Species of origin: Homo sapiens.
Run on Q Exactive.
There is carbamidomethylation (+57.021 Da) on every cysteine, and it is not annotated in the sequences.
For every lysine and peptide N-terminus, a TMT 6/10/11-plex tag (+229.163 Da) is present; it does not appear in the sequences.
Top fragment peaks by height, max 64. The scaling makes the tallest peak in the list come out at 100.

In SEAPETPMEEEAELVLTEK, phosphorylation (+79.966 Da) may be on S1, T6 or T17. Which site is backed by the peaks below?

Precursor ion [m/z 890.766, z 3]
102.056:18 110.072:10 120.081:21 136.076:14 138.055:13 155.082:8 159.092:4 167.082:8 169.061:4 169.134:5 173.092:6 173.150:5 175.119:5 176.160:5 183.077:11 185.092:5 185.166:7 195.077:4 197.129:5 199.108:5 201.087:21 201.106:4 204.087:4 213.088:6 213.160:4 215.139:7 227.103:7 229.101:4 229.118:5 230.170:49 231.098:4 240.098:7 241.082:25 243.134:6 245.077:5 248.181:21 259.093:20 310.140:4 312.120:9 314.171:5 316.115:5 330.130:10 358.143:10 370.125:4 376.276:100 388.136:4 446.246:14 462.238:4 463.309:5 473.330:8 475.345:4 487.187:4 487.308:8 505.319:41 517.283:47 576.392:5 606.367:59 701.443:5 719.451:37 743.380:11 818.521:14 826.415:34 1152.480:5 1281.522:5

Modification site T6, peptide SEAPET(ph)PMEEEAELVLTEK. Ion(s) b2 at 446.246, b3 at 517.283 and b5 at 743.380: match for T6, no match for S1. It is T6, and not T17, that fits y3 at 606.367, y4 at 719.451 and y5 at 818.521.

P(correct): 99%
Fragment matches: 102.06: immonium E; 173.09: internal EA-CO; 183.08: internal EA-H2O; 185.17: internal LV-CO; 197.13: internal LT-H2O; 199.11: internal PE-CO; 201.09: internal EA; 201.11: internal PM-CO; 213.09: internal TE-H2O; 213.16: internal LV; 215.14: internal LT; 227.10: internal PE; 229.10: internal PM; 230.17: intact tag; 231.10: internal TE; 241.08: internal EE-H2O; 243.13: internal EL; 259.09: internal EE; 312.12: internal EEA-H2O; 314.17: internal AEL; 330.13: internal EEA; 358.14: internal PME; 370.13: internal EEE-H2O; 376.28: y1; 388.14: internal EEE; 446.25: b2; 487.19: internal PMEE; 487.31: y2-H2O; 505.32: y2; 517.28: b3; 606.37: y3; 701.44: y4-H2O; 719.45: y4; 743.38: b5; 818.52: y5; 826.42: b6-H3PO4; 1152.48: b8; 1281.52: b9